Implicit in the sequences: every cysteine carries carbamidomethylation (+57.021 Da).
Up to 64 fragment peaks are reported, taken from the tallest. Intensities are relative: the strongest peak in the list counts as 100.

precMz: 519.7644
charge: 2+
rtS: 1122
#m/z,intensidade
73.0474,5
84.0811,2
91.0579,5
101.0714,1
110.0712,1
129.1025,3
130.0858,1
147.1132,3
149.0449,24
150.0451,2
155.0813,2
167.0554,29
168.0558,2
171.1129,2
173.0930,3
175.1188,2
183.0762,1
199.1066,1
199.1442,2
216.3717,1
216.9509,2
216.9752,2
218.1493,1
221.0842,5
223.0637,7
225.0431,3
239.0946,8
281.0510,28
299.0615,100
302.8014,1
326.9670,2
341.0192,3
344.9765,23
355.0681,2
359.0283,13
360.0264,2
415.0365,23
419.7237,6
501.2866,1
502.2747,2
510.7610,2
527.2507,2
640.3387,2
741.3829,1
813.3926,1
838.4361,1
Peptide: EAPTLHNEK
Certainty: strong
Molecular formula: C44H71N13O16
Monoisotopic mass: 1037.5142 Da
Precursor mass error: +0.1 ppm
Taxon: Mus musculus
Precursor neutral mass: 1037.514 Da
What each peak is:
immonium K-NH3	84.0811
immonium H	110.0712
y1-H2O	129.1025
y1-NH3	130.0858
y1	147.1132
a2	173.0930
b2-H2O	183.0762
y7²⁺	419.7237
precursor-H2O²⁺	510.7610
y4	527.2507
y5	640.3387
y6	741.3829
y7	838.4361

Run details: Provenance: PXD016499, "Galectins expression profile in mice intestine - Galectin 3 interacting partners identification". Biological source: Mus musculus. Sample conditions: strain: C57BL/6; material: jejunum enterocytes. The peptides result from digestion with trypsin. Fragmentation by HCD.